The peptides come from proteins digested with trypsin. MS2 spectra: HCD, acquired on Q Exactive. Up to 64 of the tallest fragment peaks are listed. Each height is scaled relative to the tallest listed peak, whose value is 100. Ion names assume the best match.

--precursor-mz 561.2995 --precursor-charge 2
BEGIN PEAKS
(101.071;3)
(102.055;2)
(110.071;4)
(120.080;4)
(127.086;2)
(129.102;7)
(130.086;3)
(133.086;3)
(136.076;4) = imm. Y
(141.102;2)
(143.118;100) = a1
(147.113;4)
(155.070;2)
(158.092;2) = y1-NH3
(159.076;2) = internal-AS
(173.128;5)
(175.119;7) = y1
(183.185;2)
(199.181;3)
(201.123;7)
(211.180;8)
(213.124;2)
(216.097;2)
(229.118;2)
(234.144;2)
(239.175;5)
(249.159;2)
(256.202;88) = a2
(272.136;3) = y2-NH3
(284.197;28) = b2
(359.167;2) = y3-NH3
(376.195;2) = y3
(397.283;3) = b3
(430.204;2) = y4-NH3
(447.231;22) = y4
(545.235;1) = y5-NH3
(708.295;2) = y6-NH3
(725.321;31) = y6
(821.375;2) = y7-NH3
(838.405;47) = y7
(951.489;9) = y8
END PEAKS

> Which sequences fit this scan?
(cam)-LLIYDASNR
Confidence: fairly high, 90%
Alternatives: -

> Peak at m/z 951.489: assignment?
The peak at m/z 951.489 is assigned to y8, which represents the last 8 residues (LIYDASNR), charge 1+.

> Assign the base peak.
You are looking at a1 at m/z 143.118, which corresponds to the first residue (L), charge 1+, minus CO.